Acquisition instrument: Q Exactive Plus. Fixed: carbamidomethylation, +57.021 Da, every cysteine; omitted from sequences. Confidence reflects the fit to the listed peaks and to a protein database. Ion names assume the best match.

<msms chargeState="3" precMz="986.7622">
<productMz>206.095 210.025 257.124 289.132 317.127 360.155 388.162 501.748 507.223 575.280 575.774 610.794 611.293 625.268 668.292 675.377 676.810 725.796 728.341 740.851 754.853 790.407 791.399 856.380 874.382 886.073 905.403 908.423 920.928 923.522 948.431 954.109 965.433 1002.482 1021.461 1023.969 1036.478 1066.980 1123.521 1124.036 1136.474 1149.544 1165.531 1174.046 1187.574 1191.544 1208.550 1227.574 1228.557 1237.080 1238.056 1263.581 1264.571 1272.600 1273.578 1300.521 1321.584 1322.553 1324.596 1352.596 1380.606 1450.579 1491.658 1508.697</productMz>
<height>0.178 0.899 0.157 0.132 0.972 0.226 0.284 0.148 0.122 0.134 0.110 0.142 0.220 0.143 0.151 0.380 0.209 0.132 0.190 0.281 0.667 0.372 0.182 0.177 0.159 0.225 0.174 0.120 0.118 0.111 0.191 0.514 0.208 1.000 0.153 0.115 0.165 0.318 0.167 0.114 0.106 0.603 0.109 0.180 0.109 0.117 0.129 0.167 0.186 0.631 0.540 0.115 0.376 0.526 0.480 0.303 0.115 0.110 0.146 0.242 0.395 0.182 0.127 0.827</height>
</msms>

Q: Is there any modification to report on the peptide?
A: Yes. Modification(s): phosphorylation on S6.

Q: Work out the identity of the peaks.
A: 675.377 is y6, 790.407 is y7 +D, 1002.482 is y9 +PD, 501.748 is y9²⁺, 1149.544 is y10 +F, 575.280 is y10²⁺, 1264.571 is y11 +D, 1508.697 is y13 +PF, 754.853 is y13²⁺, 1066.980 is y19²⁺, 1123.521 is y20²⁺ +I, 1174.046 is y21²⁺ +T, 1321.584 is y24²⁺ +AGS[Phospho], 317.127 is b3 +MGQ, 388.162 is b4 +A, 1450.579 is b14, 725.796 is b14²⁺, 1491.658 is y13-NH3, 1165.531 is y21-NH3²⁺, 1208.550 is y22-H3PO4²⁺, 1237.080 is y23-H3PO4²⁺, 1272.600 is y24-H3PO4²⁺, 728.341 is b8-H3PO4, 1352.596 is b14-H3PO4, 676.810 is b14-H3PO4²⁺, 856.380 is b17-H3PO4²⁺, 289.132 is a3, 954.109 is p-H3PO4³⁺, 257.124 is int. GQA, 360.155 is int. PFD, 507.223 is int. PFDF, 575.774 is y10²⁺ iso1, 791.399 is y7 iso1, 1124.036 is y20²⁺ iso1

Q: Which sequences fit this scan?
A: MGQAGS[Phospho]TISNSHAQPFDFPDDSQNAKK
Reliability: probable, 85%
Competing matches: MGQAGST[Phospho]ISNSHAQPFDFPDDSQNAKK [unlikely, 10%]